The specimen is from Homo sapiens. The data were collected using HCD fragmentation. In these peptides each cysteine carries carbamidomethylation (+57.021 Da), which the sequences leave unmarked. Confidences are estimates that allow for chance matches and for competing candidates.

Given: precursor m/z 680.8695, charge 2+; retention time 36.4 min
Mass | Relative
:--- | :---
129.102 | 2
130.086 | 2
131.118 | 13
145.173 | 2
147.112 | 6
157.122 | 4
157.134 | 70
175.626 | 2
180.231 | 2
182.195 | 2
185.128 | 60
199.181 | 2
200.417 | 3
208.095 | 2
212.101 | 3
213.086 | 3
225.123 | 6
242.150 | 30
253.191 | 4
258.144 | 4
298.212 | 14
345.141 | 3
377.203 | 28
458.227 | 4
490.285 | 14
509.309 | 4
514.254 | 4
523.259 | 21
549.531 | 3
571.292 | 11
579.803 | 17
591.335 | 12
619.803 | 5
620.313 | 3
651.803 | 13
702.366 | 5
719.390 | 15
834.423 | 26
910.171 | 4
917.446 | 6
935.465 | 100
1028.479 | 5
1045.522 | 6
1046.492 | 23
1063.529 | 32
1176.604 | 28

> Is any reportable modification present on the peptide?
Modifications to report: none.

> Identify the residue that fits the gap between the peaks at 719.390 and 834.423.
The step is 115.033; aspartate (D) has residue mass 115.027 and matches it.

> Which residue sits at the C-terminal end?
Residue: lysine (K).

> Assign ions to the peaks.
y1-H2O 129.102 | y1-NH3 130.086 | y1 147.112 | a2 157.134 | b2 185.128 | int LQ 242.150 | y2-H2O 258.144 | b3 298.212 | int QTD 345.141 | y3 377.203 | int LQTD 458.227 | y4 490.285 | b5-H2O 509.309 | y9-H2O++ 523.259 | y10-H2O++ 579.803 | y5 591.335 | y6-NH3 702.366 | y6 719.390 | y7 834.423 | y8-H2O 917.446 | y8 935.465 | y9-H2O 1045.522 | y9-NH3 1046.492 | y9 1063.529 | y10 1176.604

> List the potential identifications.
{"AILQTDQTLTEK": "99%"}

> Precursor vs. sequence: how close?
Theory gives m/z 680.8696; the error is then -0.1 ppm.